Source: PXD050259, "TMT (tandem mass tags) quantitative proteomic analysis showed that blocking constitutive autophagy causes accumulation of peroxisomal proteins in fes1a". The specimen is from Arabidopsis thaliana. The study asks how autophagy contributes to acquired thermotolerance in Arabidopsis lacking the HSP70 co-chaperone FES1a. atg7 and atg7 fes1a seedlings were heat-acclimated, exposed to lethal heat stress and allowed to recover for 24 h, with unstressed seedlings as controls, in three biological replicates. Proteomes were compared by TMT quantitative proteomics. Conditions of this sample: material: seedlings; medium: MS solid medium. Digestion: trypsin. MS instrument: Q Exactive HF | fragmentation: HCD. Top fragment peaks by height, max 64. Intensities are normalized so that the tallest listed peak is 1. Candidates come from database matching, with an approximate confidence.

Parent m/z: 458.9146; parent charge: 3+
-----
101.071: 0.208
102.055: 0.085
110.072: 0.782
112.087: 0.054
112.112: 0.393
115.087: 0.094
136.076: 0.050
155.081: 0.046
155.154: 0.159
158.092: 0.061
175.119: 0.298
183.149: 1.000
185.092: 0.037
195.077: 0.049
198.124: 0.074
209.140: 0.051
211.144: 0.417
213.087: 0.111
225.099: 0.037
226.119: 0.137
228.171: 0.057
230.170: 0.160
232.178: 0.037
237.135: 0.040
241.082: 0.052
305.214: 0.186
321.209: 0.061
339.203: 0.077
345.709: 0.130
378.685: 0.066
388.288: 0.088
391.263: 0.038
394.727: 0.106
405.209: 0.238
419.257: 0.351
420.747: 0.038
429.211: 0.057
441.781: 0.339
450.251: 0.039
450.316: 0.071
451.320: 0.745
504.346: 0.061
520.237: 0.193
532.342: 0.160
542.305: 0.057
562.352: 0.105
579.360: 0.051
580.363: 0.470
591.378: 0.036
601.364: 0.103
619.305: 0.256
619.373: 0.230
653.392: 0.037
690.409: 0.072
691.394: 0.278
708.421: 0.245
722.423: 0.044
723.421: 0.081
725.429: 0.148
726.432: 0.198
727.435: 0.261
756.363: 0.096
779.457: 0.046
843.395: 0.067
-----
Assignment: (tmtpro)-NLSHVDTER (firm)
Modifications: a TMTpro tag on the N-terminus | Monoisotopic mass: 1373.7224 Da | Mass error: -0.3 ppm | Order not shown by the fragments: T7-E8
Peak labels: 110.072 [immonium H], 419.257 [b1], 175.119 [y1], 619.305 [y5], 405.209 [y3], 619.373 [b3], 520.237 [y4], 305.214 [cleaved tag], 532.342 [b2], 601.364 [b3-H2O], 756.363 [y6], 102.055 [immonium E], 843.395 [y7], 378.685 [y6(2+)], 158.092 [y1-NH3], 504.346 [a2], 112.087 [immonium R-NH3], 391.263 [a1], 591.378 [a3]